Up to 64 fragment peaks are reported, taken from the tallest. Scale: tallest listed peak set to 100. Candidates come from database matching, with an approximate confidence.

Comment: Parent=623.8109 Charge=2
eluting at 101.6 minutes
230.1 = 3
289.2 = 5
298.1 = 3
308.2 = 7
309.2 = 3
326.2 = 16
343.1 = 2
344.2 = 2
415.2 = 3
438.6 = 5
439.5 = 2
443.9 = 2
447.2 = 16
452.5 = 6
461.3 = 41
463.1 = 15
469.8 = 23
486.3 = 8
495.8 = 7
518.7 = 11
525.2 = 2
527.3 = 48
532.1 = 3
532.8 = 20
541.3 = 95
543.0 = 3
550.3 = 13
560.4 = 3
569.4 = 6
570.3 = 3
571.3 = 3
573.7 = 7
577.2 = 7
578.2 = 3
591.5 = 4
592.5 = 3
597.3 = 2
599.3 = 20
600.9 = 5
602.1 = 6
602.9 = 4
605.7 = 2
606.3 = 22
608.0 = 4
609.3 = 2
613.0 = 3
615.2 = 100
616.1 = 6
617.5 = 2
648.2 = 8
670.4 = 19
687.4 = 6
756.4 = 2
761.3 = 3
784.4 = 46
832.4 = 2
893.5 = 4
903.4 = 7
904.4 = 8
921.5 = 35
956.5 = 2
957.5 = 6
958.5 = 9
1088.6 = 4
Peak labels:
mz,ion
326.2,y2
463.1,y3
577.2,y4
289.2,y4^2+
648.2,y5
761.3,y6
832.4,y7
344.2,b1
415.2,b2
486.3,b3
599.3,b4
670.4,b5
784.4,b6
921.5,b7
461.3,b7^2+
541.3,b8^2+
308.2,y2-H2O
904.4,b7-NH3
893.5,a7
615.2,p-H2O^2+
578.2,y4 13C
Call: [TMT6plex]-NAAIANHC[Carbamidomethyl]F (confidence 0.99)
Molecular formula: C51[13C]4H84N15[15N]O15S; Error: -4.4 ppm; Matched intensity: 60%; Bond coverage: 8 of 8; Source protein: Beta-ureidopropionase (Upb1, Q03248); Protein's organism: Rattus norvegicus; Order taken from the database: none

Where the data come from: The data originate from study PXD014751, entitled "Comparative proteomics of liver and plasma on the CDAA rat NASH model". Organism(s): Rattus norvegicus. Experimental condition: strain: Han Wistar (RjHan:WI); time: 12 weeks on diet; diet: CDAA and CSAA animals mixed in one TMT plex. The digestion used trypsin. Which instrument and fragmentation? Orbitrap Fusion Lumos and CID. Expect fragment mass errors of up to 0.5 m/z.